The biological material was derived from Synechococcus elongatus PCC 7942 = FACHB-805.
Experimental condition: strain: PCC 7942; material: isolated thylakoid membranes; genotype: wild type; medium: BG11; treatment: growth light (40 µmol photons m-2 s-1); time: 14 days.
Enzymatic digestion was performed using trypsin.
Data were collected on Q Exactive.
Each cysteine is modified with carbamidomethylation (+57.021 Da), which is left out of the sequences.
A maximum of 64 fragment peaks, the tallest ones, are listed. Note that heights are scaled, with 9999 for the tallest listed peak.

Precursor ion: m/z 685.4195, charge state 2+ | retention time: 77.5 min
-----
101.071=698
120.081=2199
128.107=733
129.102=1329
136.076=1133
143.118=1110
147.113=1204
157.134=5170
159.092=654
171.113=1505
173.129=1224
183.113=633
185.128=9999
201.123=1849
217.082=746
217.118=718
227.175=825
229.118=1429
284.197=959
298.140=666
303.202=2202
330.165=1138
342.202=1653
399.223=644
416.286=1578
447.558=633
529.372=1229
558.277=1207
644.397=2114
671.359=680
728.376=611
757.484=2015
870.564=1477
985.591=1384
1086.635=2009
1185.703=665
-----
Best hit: IAVTDLIDIIGVK (confidence 99%)
Formula: C63H112N14O19
Precursor mass error: +1.2 ppm
Matched intensity: 82%
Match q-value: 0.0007
Protein: EcsC family protein (Synpcc7942_1117, Q31P72)
Protein positions: 127-139
Precursor neutral mass: 1368.824 Da
Termini: one end was not made by the enzyme
Residues whose order the peaks leave open: I1-A2, G11-V12
Fragment matches: 185.128: b(2), 157.134: a(2), 303.202: y(3), 644.397: y(6), 757.484: y(7), 1086.635: y(10), 201.123: internal VT, 342.202: internal DLI, 416.286: y(4), 171.113: internal AV, 870.564: y(8), 229.118: internal DL, 985.591: y(9), 129.102: y(1)-H2O, 529.372: y(5), 173.129: internal VT-CO, 147.113: y(1), 330.165: internal TDL, 143.118: internal AV-CO, 284.197: b(3), 227.175: internal LI, 217.082: internal TD, 1185.703: y(11), 399.223: internal DIIG, 183.113: internal VT-H2O